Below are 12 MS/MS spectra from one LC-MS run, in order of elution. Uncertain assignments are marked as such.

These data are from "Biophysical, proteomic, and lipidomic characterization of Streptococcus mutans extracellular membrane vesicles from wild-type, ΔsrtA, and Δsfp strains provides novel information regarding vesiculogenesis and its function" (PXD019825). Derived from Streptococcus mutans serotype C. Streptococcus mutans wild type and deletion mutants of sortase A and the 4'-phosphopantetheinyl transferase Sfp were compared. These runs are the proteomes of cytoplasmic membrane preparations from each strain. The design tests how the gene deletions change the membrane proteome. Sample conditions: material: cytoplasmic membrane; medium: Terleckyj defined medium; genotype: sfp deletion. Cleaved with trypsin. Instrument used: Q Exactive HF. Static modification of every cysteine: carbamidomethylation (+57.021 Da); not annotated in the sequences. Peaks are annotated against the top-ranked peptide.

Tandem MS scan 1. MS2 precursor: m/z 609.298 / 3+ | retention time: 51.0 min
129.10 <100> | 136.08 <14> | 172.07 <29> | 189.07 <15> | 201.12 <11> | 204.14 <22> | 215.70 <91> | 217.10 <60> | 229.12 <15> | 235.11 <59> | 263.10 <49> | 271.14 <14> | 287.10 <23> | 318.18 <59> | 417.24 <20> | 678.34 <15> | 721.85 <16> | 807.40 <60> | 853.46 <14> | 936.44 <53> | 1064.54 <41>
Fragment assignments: no ion series assigned
ID: unassigned
Seems to contain ions of: FDGNVEVKEGGFEVNGK, charge 3, m/z 608.96; its peaks: 204.14 is y2, 263.10 is b2, 318.18 is y3, 417.24 is y4, 807.40 is y8, 936.44 is y9, 1064.54 is y10

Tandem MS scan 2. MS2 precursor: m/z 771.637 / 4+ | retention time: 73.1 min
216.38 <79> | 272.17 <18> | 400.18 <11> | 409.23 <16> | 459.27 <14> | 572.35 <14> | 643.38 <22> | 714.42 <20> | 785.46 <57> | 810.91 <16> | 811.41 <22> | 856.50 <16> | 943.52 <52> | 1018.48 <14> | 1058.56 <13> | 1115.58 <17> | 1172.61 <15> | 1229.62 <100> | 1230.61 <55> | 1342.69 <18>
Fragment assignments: no ion series assigned
ID: no confident match
Seems to contain ions of: SIIGGGDSAAAAINLGR, charge 2, m/z 771.92; its peaks: 459.27 is y4, 572.35 is y5, 714.42 is y7, 856.50 is y9, 1058.56 is y11, 1115.58 is y12, 1172.61 is y13, 1229.62 is y14

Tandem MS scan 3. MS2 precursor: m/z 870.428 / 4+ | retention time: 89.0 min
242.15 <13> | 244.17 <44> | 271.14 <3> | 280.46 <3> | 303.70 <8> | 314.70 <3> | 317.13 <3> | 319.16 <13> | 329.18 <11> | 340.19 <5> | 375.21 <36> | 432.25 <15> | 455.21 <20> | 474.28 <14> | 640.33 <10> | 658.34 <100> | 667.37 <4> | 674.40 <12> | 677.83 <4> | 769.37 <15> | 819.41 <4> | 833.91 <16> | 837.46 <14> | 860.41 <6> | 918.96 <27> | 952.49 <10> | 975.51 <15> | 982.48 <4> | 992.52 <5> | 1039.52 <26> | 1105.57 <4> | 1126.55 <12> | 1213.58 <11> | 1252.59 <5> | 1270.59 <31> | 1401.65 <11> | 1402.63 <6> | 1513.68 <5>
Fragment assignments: no ion series assigned
ID: not identified

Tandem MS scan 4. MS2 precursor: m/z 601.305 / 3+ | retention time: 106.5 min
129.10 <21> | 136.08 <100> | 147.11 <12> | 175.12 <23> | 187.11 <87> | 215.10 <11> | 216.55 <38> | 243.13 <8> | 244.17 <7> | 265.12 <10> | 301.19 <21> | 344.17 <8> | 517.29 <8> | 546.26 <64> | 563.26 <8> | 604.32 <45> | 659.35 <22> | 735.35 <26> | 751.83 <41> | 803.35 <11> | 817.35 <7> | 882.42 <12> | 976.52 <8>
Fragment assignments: no ion series assigned
ID: unknown

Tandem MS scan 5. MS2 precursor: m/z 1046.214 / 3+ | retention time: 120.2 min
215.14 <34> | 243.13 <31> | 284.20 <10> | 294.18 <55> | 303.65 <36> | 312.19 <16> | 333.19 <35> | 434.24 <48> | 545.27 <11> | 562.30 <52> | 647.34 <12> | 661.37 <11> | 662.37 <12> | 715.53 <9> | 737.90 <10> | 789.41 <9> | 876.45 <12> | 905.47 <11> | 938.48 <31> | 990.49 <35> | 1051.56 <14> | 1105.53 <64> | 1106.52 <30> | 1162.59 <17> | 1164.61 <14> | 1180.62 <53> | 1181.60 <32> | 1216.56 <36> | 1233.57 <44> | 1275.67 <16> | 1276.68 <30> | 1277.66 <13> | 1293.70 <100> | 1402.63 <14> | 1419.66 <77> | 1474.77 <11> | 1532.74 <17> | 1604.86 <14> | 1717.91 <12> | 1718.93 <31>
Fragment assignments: no ion series assigned
ID: unidentified

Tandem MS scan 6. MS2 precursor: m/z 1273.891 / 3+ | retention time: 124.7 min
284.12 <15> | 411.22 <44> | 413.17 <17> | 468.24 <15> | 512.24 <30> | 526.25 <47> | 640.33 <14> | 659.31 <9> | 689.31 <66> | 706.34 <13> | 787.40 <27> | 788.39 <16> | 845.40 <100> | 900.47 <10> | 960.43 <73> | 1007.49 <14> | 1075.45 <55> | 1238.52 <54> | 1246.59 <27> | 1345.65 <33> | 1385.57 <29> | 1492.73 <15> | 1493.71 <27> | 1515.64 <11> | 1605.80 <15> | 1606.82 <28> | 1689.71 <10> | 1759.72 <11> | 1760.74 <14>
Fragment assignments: no ion series assigned
ID: no peptide assigned

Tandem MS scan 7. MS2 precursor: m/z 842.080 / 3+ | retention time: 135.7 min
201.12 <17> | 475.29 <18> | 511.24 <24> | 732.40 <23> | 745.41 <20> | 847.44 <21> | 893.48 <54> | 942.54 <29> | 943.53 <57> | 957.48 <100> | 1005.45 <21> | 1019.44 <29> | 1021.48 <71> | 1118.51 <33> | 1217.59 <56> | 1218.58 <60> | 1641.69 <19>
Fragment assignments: no ion series assigned
ID: not identified

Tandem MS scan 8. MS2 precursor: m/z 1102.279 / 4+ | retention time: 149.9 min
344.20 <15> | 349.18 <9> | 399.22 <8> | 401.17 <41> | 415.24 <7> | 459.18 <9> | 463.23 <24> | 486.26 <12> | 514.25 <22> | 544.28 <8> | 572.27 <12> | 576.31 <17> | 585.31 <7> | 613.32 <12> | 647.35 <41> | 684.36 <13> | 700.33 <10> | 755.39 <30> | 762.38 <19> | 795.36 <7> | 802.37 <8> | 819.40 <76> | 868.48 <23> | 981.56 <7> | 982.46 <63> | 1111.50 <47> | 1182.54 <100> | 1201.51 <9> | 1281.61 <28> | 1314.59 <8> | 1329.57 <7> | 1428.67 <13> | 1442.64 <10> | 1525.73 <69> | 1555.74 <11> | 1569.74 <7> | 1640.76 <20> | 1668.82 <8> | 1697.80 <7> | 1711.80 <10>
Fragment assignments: no ion series assigned
ID: unassigned

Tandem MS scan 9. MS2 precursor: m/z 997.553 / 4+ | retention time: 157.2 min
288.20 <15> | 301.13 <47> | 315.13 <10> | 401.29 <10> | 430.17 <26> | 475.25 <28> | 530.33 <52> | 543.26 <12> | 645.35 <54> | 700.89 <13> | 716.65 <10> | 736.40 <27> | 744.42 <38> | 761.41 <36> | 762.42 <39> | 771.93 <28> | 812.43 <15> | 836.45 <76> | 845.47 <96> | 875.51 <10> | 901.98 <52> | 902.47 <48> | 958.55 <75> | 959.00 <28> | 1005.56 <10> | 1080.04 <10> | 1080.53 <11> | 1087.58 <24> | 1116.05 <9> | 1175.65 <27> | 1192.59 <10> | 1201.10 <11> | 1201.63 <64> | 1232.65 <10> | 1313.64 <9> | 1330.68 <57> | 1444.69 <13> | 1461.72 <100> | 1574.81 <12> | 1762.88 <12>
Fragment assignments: no ion series assigned
ID: not identified

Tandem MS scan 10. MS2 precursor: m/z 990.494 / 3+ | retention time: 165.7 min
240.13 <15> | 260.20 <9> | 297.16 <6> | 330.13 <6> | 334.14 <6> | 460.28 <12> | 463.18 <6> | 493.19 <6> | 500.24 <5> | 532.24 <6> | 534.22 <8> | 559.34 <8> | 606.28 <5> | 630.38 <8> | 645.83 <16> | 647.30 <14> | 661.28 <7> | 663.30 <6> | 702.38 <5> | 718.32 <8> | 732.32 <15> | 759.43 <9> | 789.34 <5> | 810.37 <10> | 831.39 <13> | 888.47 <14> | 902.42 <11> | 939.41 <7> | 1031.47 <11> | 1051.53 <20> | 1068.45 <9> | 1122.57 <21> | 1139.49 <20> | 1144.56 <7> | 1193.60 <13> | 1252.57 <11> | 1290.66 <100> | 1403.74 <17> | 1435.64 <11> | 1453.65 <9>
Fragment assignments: 260.20 is y2, 297.16 is b3-H2O
ID: NSINCEFLQELNTALDYAKENLEIK, probability 60%

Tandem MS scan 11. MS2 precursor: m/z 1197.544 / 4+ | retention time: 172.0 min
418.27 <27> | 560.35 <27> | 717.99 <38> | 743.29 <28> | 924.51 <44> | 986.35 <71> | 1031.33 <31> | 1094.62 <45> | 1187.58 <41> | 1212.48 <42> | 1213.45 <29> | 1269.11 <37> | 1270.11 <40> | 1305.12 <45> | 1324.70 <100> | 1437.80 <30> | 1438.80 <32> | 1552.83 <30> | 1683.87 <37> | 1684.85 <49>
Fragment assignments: no ion series assigned
ID: no confident match

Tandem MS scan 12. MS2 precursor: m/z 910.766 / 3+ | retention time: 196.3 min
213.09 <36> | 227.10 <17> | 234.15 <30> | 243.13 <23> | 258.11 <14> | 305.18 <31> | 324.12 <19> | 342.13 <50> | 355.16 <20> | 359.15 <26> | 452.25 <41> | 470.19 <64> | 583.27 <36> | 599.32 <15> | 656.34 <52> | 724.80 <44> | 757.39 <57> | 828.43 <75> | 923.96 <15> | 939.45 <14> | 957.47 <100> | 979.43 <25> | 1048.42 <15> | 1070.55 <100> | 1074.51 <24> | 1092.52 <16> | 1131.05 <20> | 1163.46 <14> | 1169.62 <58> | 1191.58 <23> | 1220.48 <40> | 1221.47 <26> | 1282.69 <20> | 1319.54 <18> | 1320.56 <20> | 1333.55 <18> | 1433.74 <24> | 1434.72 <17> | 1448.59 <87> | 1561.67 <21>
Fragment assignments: no ion series assigned
ID: unknown